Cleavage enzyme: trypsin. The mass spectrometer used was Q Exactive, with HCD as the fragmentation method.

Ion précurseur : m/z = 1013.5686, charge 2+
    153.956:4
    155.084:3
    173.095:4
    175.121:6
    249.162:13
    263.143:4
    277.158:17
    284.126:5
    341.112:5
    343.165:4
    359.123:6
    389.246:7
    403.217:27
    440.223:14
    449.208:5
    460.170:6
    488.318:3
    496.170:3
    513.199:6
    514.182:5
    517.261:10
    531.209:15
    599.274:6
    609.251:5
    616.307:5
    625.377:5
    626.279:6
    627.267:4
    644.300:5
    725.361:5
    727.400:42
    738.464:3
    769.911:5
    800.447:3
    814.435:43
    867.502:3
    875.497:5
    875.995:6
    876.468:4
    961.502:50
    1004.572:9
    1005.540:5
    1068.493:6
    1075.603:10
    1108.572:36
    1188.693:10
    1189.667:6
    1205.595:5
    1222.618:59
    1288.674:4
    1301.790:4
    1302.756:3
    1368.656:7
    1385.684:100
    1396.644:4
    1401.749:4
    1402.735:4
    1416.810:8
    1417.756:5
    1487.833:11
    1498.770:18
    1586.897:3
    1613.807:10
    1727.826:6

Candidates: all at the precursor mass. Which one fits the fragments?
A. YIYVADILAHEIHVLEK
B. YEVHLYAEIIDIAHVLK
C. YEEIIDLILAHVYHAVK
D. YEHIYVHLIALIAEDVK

Result: A, YIYVADILAHEIHVLEK. Matches (b and y ions) = 18 for A, 1 for B, 1 for C and 1 for D.

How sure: confident
Identified fragments:
- 249.162: a2+
- 277.158: b2+
- 389.246: y3+
- 440.223: b3+
- 488.318: y4+
- 625.377: y5+
- 725.361: b6+
- 738.464: y6+
- 769.911: b13++
- 867.502: y7+
- 875.497: y15++
- 875.995: b15++
- 1004.572: y8+
- 1075.603: y9+
- 1188.693: y10+
- 1288.674: b11+
- 1301.790: y11+
- 1401.749: b12+
- 1416.810: y12+
- 1487.833: y13+
- 1586.897: y14+